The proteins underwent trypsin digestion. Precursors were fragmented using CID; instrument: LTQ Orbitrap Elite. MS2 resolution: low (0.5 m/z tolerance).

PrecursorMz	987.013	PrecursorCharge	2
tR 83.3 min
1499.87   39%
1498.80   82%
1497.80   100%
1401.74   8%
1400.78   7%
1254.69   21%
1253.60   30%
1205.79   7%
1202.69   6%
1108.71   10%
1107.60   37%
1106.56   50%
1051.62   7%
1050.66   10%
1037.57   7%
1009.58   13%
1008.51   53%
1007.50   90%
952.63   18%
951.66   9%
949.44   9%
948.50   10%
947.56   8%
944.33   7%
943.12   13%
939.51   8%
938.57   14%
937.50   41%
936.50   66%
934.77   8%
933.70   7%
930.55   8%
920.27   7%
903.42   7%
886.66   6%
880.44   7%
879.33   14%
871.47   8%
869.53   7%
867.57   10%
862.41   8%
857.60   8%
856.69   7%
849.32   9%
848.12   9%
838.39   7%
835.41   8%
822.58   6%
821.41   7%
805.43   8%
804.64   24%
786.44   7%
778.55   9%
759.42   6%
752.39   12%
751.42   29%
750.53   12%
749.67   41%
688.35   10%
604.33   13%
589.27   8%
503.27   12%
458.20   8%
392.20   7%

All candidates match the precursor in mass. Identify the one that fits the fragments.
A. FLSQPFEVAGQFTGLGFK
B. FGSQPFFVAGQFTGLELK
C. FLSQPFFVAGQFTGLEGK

Answer: C
In terms of matched b and y ions, the counts are 7 for A, 0 for B and 14 for C.

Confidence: firm, 99%
Ion assignments: 458.20 is b4-H2O, 503.27 is y5, 604.33 is y6, 749.67 is y14++, 751.42 is y7, 752.39 is y7 isotope, 804.64 is y15-H2O++, 848.12 is y16-H2O++, 849.32 is b7-H2O, 862.41 is y8-NH3, 867.57 is b7, 879.33 is y8, 880.44 is y8 isotope, 936.50 is y9, 937.50 is y9 isotope, 948.50 is b8-H2O, 1007.50 is y10, 1008.51 is y10 isotope, 1037.57 is b9, 1106.56 is y11, 1107.60 is y11 isotope, 1253.60 is y12, 1254.69 is y12 isotope, 1400.78 is y13, 1497.80 is y14, 1498.80 is y14 isotope